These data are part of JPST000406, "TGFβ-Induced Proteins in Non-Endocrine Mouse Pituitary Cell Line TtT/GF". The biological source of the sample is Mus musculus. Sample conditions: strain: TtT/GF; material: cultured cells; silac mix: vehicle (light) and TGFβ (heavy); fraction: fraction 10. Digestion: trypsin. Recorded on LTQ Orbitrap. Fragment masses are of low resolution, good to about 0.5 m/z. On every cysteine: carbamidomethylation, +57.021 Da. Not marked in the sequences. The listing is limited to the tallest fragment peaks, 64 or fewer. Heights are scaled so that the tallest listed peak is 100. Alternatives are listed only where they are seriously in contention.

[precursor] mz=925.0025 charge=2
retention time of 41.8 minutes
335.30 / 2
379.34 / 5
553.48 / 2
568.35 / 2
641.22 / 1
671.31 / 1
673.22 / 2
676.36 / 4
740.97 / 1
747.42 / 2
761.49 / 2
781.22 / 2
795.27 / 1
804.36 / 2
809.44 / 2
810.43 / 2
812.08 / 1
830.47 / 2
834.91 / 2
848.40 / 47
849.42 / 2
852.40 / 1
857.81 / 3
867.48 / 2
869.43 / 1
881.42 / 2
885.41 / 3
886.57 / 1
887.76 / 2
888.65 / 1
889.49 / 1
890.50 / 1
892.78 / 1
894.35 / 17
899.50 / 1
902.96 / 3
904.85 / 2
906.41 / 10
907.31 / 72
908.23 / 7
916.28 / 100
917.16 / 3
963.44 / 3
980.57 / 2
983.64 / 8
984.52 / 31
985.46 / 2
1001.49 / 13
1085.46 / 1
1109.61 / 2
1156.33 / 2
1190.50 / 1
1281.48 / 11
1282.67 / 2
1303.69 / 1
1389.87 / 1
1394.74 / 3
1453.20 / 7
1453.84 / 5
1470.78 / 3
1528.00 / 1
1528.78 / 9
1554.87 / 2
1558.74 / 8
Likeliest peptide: QR(+6)PASLVQDTAPAETPR(+6) [99%]
PTMs: a heavy SILAC label on R2 and a heavy SILAC label on R17; Formula: C65[13C]12H129N25O27; Calculated monoisotopic mass: 1847.9892 Da; Precursor error: +0.7 ppm; Explained intensity: 53%
Peak labels:
m/z 379.34: y3
m/z 676.36: y6
m/z 747.42: y7
m/z 830.47: y8-H2O
m/z 834.91: b16²⁺
m/z 848.40: y8
m/z 849.42: y8 M+1
m/z 916.28: parent-H2O²⁺
m/z 963.44: y9
m/z 983.64: b9-H2O
m/z 984.52: b9-NH3
m/z 985.46: b9-NH3 M+1
m/z 1001.49: b9
m/z 1453.84: b14-NH3
m/z 1470.78: b14
m/z 1558.74: y15